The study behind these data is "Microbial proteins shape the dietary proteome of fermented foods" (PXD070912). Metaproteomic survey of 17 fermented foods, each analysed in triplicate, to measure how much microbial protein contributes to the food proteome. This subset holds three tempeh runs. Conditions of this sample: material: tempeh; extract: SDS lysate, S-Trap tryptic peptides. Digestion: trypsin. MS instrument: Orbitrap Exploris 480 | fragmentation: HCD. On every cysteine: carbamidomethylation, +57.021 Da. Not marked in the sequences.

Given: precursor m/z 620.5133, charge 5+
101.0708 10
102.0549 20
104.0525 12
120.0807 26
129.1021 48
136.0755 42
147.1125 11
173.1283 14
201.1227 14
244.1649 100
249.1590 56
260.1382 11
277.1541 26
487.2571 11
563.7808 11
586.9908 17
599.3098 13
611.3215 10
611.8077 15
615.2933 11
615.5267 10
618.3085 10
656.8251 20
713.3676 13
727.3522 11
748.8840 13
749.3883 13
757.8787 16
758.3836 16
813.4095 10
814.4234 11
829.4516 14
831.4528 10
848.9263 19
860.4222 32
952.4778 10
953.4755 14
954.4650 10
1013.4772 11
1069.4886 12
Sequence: LYMEARPLEEGLAEAIDDGKIGPRDDPK
Conf.: fairly high
Runners-up: none close
Formula: C134H216N36O46S | Calculated mass: 3097.5390 Da | Error: -2.9 ppm | Neutral mass: 3097.530 Da
Identified fragments: 102.0549 (immonium E); 104.0525 (immonium M); 129.1021 (y1-H2O); 136.0755 (immonium Y); 147.1125 (y1); 244.1649 (y2); 249.1590 (a2); 277.1541 (b2); 599.3098 (y11++); 656.8251 (y12++); 713.3676 (y13++); 748.8840 (y14++); 749.3883 (y14++ M+1); 813.4095 (y15++); 848.9263 (y16++)